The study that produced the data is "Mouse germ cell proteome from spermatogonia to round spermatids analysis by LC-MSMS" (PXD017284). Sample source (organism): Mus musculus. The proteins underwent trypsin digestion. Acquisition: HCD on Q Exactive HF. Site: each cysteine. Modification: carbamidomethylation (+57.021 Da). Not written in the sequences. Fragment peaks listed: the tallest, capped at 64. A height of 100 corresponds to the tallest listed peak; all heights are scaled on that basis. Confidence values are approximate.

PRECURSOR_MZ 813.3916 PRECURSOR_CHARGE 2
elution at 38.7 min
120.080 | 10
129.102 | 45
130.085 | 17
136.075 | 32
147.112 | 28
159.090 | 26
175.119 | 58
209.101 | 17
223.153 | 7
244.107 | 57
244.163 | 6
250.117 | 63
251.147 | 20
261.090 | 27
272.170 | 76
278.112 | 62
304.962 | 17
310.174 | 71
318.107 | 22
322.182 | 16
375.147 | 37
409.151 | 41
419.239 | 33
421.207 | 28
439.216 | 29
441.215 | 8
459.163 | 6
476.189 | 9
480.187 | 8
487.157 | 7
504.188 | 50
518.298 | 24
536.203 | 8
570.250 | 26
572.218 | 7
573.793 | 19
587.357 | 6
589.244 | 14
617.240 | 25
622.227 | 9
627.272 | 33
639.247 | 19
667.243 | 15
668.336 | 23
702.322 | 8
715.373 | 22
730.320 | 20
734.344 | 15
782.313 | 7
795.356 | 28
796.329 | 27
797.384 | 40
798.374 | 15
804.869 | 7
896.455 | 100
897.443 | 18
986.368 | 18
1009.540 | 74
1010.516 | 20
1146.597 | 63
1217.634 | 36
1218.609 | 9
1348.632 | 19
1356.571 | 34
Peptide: NYMAHLVEVQHER
Confidence in the match: confident, 99%
Modified residues: none; Formula: C70H108N22O21S; Calculated monoisotopic mass: 1624.7780 Da; Mass error: -5.8 ppm; Explained intensity: 44%; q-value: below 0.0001; Neutral mass: 1624.769 Da; Residues whose order the peaks leave open: N1-Y2, V9-Q10, H11-E12
Identified fragments:
136.075  Y immonium
175.119  y1
209.101  internal AH
223.153  internal HL-CO
250.117  a2
251.147  internal HL
261.090  b2-NH3
278.112  b2
322.182  internal AHL
409.151  b3
441.215  y3
480.187  b4
573.793  y9^2
617.240  b5
668.336  y5
730.320  b6
797.384  y6
804.869  prec-NH3^2
896.455  y7
1009.540  y8
1146.597  y9
1217.634  y10